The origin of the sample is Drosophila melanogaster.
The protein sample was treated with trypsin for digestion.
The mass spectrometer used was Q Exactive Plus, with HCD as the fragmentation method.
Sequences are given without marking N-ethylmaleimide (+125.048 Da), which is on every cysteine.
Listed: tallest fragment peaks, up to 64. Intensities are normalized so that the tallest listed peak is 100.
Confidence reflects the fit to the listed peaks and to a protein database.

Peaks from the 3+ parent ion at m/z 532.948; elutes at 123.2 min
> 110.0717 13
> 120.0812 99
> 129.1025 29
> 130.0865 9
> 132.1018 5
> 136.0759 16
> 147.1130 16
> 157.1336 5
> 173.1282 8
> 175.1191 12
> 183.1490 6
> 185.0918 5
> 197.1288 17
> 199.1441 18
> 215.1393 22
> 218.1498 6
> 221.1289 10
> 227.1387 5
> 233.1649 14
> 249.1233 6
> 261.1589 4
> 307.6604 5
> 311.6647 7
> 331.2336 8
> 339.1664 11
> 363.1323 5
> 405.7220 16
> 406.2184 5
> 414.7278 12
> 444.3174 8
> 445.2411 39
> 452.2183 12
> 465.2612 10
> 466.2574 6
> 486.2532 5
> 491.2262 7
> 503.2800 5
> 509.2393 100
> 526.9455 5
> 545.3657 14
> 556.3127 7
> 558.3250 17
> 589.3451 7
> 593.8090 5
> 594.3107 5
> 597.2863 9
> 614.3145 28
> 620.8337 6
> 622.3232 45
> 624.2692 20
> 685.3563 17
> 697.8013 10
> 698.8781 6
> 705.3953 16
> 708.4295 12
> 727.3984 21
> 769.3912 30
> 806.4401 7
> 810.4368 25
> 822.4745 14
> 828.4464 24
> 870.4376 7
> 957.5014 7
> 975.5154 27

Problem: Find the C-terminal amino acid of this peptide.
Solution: K = lysine.

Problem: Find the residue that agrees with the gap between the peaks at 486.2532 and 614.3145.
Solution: That is a gap of 128.0613, so it matches glutamine (Q) (residue mass 128.0586).

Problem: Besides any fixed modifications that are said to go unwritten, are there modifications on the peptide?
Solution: The answer is yes: oxidation on M12.

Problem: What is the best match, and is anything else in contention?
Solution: KLDEQLTFLGSM(ox)AK
Conf.: 99%

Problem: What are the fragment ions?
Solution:
147.11	y1
218.15	y2
452.22	y4
509.24	y5
622.32	y6
311.66	y6^2+
769.39	y7
870.44	y8
486.25	b4
614.31	b5
307.66	b5^2+
727.40	b6
828.45	b7
414.73	b7^2+
975.52	b8
129.10	y1-H2O
130.09	y1-NH3
445.24	y5-CH4SO
491.23	y5-H2O
558.33	y6-CH4SO
705.40	y7-CH4SO
806.44	y8-CH4SO
597.29	b5-NH3
810.44	b7-H2O
405.72	b7-H2O^2+
957.50	b8-H2O
526.95	prec-H2O^3+
197.13	int(LT-H2O)
215.14	int(LT)
221.13	int(TF-CO)
233.16	int(FL-CO)
249.12	int(TF)
261.16	int(FL)
363.13	int(GSM(ox)A)
120.08	F immonium

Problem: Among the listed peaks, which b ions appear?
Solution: b4, b5, b6, b7 and b8.

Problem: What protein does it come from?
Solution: DNA repair protein RAD50 (rad50, Q9W252), residues 527 to 540 (not unique: other genes encoding it, 1).

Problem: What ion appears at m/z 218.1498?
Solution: m/z 218.1498 is due to y2, that is, the last 2 residues (AK), charge 1+.

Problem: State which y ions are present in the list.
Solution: y1, y2, y4, y5, y6, y7 and y8.